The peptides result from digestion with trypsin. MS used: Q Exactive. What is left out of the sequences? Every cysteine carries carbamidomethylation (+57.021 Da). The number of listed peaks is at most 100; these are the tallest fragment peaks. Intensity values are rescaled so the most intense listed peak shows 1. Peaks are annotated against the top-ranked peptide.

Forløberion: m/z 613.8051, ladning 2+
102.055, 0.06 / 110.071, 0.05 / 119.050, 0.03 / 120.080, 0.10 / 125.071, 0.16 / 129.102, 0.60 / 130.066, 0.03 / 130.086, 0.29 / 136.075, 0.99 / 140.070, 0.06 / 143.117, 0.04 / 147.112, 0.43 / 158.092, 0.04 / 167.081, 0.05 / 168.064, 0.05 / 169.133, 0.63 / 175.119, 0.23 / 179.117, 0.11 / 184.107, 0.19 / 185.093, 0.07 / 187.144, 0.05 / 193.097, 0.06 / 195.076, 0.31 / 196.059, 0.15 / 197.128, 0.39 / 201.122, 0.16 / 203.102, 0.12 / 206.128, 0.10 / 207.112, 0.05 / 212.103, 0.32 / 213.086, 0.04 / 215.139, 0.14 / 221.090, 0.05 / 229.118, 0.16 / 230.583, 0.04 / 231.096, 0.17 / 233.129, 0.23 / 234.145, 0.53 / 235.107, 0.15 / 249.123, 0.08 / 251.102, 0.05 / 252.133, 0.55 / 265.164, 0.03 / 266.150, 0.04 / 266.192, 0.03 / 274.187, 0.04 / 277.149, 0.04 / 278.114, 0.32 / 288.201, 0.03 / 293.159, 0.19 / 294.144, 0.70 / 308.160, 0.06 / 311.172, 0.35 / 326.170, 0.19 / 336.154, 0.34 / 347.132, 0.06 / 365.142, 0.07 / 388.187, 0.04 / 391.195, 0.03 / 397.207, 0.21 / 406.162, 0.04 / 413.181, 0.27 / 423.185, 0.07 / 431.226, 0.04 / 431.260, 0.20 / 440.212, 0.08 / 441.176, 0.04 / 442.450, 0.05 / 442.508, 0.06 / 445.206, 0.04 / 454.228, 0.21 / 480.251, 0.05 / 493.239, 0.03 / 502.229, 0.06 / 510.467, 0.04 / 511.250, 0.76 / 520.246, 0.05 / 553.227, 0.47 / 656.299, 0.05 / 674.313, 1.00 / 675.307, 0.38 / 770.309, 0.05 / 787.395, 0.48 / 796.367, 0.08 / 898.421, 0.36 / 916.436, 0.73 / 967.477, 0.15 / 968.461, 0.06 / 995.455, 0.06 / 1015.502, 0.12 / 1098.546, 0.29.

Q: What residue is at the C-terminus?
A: It is lysine (K).

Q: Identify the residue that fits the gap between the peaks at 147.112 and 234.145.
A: That is a gap of 87.033, so it matches serine (S) (residue mass 87.032).

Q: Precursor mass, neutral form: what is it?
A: Computed: 1225.596 Da. Method: (m/z − 1.00728) × 2.

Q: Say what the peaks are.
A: y1 at 147.112, y2 at 234.145, y3 at 397.207, y4 at 454.228, y5 at 511.250, y6 at 674.313, y7 at 787.395, y8 at 916.436, y9 at 1015.502, b2 at 212.103, b3 at 311.172, b4 at 440.212, y1-H2O at 129.102, y1-NH3 at 130.086, y5-H2O at 493.239, y6-H2O at 656.299, y8-H2O at 898.421, b2-NH3 at 195.076, b3-H2O at 293.159, b3-NH3 at 294.144, b4-NH3 at 423.185, a2 at 184.107, int(PV-CO) at 169.133, int(YG-CO) at 193.097, int(PV) at 197.128, int(VE-CO) at 201.122, int(YG) at 221.090, int(VE) at 229.118, int(YS) at 251.102, int(YGG) at 278.114, int(PVE-H2O) at 308.160, int(PVE) at 326.170, int(GGYS) at 365.142, int(IYGG) at 391.195, int(YGGY) at 441.176, E immonium at 102.055, Y immonium at 136.075

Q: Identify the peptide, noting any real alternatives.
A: {"NPVEIYGGYSK": "99%"}